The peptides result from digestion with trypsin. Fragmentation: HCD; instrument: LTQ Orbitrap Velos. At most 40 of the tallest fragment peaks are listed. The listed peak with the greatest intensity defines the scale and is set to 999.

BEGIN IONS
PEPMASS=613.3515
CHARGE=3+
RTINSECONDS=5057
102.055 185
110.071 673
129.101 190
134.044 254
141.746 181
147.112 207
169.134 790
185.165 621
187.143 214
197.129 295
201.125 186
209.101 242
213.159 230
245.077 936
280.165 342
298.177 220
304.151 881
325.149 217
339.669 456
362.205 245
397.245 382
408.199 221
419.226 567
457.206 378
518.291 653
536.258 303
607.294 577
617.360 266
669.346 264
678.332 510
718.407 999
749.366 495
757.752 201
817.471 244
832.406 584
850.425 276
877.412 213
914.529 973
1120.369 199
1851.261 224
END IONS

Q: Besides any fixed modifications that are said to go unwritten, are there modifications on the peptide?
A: No, there is none to report.

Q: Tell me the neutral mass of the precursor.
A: Take the m/z, subtract 1.00728, multiply what remains by 3, and you get 1837.033 Da.

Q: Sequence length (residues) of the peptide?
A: 20 residues.

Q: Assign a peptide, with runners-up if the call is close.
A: LVAAANEVGVPVTVVGSGAK - 0.99

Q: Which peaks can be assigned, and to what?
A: 147.112 (y1) | 362.205 (y4) | 419.226 (y5) | 518.291 (y6) | 617.360 (y7) | 718.407 (y8) | 817.471 (y9) | 914.529 (y10) | 213.159 (b2) | 669.346 (b7) | 129.101 (y1-H2O) | 201.125 (y2-NH3) | 185.165 (a2) | 280.165 (int(PVT-H2O)) | 298.177 (int(PVT)) | 397.245 (int(VPVT)) | 102.055 (imm E)

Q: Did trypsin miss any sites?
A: No site was missed.

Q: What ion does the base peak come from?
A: You are looking at y8 at m/z 718.407, which corresponds to the last 8 residues (TVVGSGAK), charge 1+.

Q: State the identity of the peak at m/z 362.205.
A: Assignment for m/z 362.205: y4, i.e. the last 4 residues (SGAK), charge 1+.

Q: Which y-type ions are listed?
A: y1, y4, y5, y6, y7, y8, y9 and y10.